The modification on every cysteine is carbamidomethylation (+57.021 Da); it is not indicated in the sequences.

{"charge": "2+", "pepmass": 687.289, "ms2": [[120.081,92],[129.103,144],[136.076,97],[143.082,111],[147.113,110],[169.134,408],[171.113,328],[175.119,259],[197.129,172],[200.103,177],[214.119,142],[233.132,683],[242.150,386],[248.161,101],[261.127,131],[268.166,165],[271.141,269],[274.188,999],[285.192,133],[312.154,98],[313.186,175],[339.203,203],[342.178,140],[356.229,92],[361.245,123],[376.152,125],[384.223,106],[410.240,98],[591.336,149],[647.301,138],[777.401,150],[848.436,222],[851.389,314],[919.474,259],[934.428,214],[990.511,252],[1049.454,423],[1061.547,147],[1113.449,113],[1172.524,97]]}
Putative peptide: M[+15.9949]IDM[+15.9949]GFEEDVR - very strong, 99%
Calculated mass: 1372.5639 Da; Share of listed intensity explained: 44%; Backbone bonds with an ion: 6 of 10; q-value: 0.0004; Neutral mass: 1372.563 Da; Order taken from the database: M1-I2, G5-F6, E7-D9
Peak identities:
| m/z | ion |
|---|---|
| 120.081 | imm(F) |
| 175.119 | y1 |
| 197.129 | b2-CH4SO |
| 233.132 | a2 |
| 261.127 | b2 |
| 274.188 | y2 |
| 312.154 | b3-CH4SO |
| 376.152 | b3 |
| 647.301 | y5 |
| 851.389 | y7 |
| 934.428 | y8-CH4SO |
| 1049.454 | y9-CH4SO |
| 1113.449 | y9 |

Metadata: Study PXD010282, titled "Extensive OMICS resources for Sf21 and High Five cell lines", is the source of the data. Organisms in this study: Spodoptera frugiperda and Trichoplusia ni. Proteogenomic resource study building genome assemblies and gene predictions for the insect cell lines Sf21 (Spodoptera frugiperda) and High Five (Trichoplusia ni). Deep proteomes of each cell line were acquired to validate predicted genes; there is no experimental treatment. The sample: strain: Sf21; material: cells; extract: tryptic peptides, high pH reversed-phase prefractionated; method: MaxQuant Andromeda peak list, HCD FTMS. The digesting enzyme was trypsin. Peaks come from MaxQuant's processed lists, in which most multiply charged fragments are given as 1+.